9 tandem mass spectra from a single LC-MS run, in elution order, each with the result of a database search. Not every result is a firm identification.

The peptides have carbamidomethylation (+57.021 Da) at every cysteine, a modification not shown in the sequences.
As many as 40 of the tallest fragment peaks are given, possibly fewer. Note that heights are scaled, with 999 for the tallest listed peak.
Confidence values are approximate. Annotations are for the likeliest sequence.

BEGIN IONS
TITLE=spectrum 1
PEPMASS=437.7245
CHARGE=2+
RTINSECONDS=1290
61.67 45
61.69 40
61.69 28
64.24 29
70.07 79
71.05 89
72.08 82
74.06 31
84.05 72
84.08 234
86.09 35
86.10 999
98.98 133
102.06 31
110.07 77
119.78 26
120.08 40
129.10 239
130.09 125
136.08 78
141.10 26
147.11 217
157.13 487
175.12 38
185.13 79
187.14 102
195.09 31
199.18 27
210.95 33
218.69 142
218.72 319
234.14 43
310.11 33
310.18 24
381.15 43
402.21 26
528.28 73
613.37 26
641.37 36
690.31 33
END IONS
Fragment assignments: 84.08 K-NH3 immonium, 86.10 L/I immonium, 110.07 H immonium, 129.10 y1-H2O, 130.09 y1-NH3, 136.08 Y immonium, 147.11 y1, 157.13 a2, 185.13 b2, 310.11 GDH internal, 310.18 y2, 381.15 GDHA internal, 402.21 y7^2, 690.31 y6
Call: ALGDHAYK
Confidence in the match: 50%
Precursor neutral mass: 873.434 Da

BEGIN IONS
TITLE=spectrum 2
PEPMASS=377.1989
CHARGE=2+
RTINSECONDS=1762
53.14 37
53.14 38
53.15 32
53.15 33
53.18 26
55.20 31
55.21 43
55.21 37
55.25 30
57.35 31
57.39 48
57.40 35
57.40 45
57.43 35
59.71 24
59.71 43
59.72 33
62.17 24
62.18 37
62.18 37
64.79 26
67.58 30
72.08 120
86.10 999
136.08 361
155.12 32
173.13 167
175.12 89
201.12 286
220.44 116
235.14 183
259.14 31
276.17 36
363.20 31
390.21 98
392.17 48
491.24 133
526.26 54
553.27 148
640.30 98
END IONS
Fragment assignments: none made
Call: no reliable match
Precursor neutral mass: 752.383 Da

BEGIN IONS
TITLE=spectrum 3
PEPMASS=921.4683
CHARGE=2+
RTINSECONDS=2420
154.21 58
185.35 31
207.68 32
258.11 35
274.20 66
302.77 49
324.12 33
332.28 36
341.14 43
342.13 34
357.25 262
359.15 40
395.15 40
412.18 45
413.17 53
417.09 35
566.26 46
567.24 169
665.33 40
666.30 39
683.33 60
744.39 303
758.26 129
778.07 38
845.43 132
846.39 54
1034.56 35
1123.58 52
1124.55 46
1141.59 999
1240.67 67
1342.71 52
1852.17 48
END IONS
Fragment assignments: none made
Call: unknown
Precursor neutral mass: 1840.922 Da

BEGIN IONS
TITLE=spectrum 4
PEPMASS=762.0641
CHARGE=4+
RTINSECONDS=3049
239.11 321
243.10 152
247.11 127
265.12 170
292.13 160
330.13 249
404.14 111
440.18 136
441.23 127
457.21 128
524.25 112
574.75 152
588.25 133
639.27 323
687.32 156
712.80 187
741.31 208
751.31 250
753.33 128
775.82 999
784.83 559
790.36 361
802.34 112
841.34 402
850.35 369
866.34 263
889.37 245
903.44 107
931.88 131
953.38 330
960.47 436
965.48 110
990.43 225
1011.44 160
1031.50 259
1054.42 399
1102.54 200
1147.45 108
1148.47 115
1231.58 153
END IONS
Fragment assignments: none made
Call: unidentified
Precursor neutral mass: 3044.227 Da
Part of the spectrum fits: EYEAAGIWYEHR, charge 2, m/z 762.35; its peaks: 790.36 y5, 960.47 y7, 1031.50 y8, 1102.54 y9, 1231.58 y10

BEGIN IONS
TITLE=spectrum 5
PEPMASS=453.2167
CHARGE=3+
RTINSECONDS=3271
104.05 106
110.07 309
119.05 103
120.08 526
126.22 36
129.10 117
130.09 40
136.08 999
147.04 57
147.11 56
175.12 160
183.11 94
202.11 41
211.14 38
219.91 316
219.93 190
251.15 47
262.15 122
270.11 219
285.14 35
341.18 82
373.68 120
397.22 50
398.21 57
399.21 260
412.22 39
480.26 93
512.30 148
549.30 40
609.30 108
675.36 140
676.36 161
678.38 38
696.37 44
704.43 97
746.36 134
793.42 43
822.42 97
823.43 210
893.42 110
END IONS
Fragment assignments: 104.05 M immonium, 110.07 H immonium, 120.08 F immonium, 136.08 Y immonium, 175.12 y1, 285.14 FH internal, 373.68 y6^2, 480.26 y4, 609.30 y5, 746.36 y6, 893.42 y7
Call: MGYIFHETFGR
Confidence in the match: 85%
Share of listed intensity explained: 48% | Bond coverage: 5 of 10 | Protein: dynamin GTPase (Drp1, Q8IHG0) | Location: 365-375 | Species: Drosophila melanogaster | Precursor neutral mass: 1356.628 Da | Stretches of unproven order: M1-I4, T8-G10

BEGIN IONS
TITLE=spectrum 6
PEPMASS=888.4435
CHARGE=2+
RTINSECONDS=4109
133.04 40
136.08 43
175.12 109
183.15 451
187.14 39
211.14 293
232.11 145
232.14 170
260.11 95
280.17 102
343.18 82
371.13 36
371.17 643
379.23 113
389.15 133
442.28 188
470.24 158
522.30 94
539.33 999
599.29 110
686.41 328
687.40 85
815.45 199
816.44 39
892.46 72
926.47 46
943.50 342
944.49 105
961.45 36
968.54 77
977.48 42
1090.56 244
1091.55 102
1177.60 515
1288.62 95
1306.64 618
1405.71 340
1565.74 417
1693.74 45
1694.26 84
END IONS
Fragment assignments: none made
Call: unidentified
Precursor neutral mass: 1774.872 Da

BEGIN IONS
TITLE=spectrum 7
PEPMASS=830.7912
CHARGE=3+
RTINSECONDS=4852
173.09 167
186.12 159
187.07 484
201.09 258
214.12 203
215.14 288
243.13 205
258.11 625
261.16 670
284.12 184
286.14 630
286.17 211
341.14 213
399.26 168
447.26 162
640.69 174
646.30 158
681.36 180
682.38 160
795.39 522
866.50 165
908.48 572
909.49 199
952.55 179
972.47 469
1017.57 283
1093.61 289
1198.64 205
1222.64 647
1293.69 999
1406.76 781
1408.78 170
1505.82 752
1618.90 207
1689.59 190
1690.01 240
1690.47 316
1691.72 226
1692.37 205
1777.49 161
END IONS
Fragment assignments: none made
Call: not identified
Precursor neutral mass: 2489.352 Da

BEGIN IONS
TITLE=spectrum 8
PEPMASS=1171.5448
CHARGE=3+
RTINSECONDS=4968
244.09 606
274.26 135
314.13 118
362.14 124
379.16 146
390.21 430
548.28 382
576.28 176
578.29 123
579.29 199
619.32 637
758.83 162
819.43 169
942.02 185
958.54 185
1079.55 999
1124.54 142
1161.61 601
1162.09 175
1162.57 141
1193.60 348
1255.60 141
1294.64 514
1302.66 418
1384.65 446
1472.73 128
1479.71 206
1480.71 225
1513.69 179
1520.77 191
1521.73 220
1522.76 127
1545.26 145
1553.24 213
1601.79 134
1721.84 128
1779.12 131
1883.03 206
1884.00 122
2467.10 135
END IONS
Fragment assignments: none made
Call: no reliable match
Precursor neutral mass: 3511.613 Da

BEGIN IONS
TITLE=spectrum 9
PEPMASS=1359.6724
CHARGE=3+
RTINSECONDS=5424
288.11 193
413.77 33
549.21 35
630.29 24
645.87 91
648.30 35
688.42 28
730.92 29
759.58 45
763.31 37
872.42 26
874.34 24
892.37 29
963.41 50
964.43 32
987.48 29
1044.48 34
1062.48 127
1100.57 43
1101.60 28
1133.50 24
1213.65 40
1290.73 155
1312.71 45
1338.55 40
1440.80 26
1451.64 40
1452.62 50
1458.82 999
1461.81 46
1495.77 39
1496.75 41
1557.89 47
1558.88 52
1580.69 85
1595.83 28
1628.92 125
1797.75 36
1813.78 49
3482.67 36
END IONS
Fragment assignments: none made
Call: unknown
Precursor neutral mass: 4075.995 Da

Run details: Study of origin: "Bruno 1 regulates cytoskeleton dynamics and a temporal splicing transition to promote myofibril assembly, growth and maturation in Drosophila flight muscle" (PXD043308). organism=Drosophila melanogaster. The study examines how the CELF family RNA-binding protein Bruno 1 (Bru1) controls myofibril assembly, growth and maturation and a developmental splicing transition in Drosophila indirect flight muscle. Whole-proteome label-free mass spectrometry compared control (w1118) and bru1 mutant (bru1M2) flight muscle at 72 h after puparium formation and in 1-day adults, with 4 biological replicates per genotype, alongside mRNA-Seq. The sample: material: flight muscle. Proteins were subjected to digestion with trypsin. Recorded with HCD fragmentation (instrument: Q Exactive HF).